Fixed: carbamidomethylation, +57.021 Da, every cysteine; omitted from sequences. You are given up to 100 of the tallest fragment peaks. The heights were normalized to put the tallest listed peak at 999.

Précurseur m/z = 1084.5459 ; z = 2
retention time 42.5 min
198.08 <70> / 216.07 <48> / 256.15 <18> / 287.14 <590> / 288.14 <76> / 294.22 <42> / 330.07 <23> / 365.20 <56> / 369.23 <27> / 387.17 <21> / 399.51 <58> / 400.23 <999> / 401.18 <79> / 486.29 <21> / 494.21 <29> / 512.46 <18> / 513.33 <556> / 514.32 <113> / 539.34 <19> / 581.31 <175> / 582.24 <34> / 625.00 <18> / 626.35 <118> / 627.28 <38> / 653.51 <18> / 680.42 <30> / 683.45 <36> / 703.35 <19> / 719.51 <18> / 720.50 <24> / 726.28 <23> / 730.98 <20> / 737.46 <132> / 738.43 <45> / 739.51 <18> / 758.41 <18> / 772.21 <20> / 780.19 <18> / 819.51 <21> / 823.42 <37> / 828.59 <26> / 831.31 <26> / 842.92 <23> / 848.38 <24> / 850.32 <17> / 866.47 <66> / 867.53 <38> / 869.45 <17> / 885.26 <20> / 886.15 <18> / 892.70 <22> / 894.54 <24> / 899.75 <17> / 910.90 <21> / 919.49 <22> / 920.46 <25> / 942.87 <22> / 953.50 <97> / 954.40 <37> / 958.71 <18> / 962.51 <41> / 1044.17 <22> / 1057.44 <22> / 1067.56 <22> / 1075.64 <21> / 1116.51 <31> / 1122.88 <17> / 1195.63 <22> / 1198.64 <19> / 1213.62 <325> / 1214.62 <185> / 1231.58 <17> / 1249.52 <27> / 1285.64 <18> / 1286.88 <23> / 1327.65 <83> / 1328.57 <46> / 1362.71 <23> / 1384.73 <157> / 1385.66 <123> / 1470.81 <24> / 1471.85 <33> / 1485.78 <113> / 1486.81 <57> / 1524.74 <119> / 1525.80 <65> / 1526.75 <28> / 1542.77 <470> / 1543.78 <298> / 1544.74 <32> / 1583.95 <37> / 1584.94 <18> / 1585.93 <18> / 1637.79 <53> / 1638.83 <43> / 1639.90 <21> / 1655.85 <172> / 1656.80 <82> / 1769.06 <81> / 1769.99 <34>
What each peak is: 294.22 y2, 365.20 y3, 494.21 y4, 581.31 y5, 680.42 y6, 737.46 y7, 866.47 y8, 953.50 y9, 1116.51 y10, 1213.62 y11, 1327.65 y12, 1384.73 y13, 1485.78 y14, 1542.77 y15, 1655.85 y16, 828.59 y16²⁺, 1769.06 y17, 216.07 b2, 287.14 b3, 400.23 b4, 513.33 b5, 626.35 b6, 683.45 b7, 848.38 y8-H2O, 1195.63 y11-H2O, 1524.74 y15-H2O, 1637.79 y16-H2O, 198.08 b2-H2O, 823.42 b9-H2O, 1198.64 b12-NH3, 1285.64 b13-NH3, 1470.81 b15-H2O, 1471.85 b15-NH3, 1075.64 p-H2O²⁺, 401.18 b4 M+1, 514.32 b5 M+1, 582.24 y5 M+1, 627.28 b6 M+1, 738.43 y7 M+1, 867.53 y8 M+1, 954.40 y9 M+1, 1214.62 y11 M+1, 1328.57 y12 M+1, 1385.66 y13 M+1, 1486.81 y14 M+1, 1543.78 y15 M+1, 1656.80 y16 M+1, 1769.99 y17 M+1
Ranked matches:
1. [Carbamyl]-TAALLIGTGNPYSEGVSEAFK (prob. 90%)
Formula: C96H150N24O33
Error: -1.1 ppm
Share of listed intensity explained: 83%
Backbone bonds with an ion: 18 of 20
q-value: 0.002
Neutral mass: 2167.077 Da
Residues whose order the peaks leave open: T1-A2, F20-K21

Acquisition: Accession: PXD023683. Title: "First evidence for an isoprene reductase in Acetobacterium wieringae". Experimental condition: organism: enrichment culture (Acetobacterium wieringae and Comamonas sp.); material: cells; medium: H2/bicarbonate minimal medium; treatment: isoprene; time: 10 days. The sample was digested using trypsin. Measured on Orbitrap Fusion Lumos (HCD). The fragment scans are low resolution (about ±0.5 m/z).